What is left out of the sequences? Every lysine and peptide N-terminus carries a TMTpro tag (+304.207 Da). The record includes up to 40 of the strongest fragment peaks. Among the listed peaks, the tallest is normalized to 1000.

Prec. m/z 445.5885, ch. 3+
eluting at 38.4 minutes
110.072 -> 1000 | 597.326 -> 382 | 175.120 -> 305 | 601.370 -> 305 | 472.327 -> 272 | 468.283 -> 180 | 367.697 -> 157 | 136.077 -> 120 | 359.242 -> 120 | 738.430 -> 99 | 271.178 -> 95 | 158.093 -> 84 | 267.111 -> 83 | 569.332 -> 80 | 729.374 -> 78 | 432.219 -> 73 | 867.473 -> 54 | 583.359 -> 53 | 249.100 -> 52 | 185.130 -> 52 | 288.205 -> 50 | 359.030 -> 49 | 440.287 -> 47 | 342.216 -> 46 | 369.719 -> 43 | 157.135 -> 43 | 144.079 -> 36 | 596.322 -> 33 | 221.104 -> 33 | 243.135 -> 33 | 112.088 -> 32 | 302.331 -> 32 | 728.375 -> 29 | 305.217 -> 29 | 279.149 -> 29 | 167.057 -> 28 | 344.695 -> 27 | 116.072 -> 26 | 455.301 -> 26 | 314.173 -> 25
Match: YEHELALR
Match probability: 99%
Lower-ranked matches: nothing close
Formula: C54[13C]7H96N14[15N]2O17
Monoisotopic mass: 1333.7315 Da
Precursor error: +9.1 ppm
Share of listed intensity explained: 91%
Bonds covered: 7 of 7
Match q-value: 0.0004
Species: Homo sapiens
Neutral mass: 1333.744 Da
Order not shown by the fragments: none
Annotated peaks: 110.072 imm. H; 112.088 imm. R-NH3; 136.077 imm. Y; 157.135 LA-CO internal; 158.093 y1-NH3; 175.120 y1; 185.130 LA internal; 243.135 EL internal; 249.100 EH-H2O internal; 267.111 EH internal; 271.178 y2-NH3; 288.205 y2; 305.217 cleaved tag; 314.173 ELA internal; 342.216 y3-NH3; 359.242 y3; 367.697 b3²⁺; 369.719 y6²⁺; 432.219 b4²⁺; 440.287 a1; 455.301 y4-NH3; 468.283 b1; 472.327 y4; 569.332 a2; 583.359 y5-H2O; 597.326 b2; 601.370 y5; 738.430 y6; 867.473 y7

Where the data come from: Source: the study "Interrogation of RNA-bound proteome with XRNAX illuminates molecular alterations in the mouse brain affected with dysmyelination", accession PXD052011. The sample was sourced from Mus musculus. Sample details: material: whole brain. Enzyme used for proteolysis: trypsin. Precursors were fragmented using HCD; instrument: Q Exactive HF-X.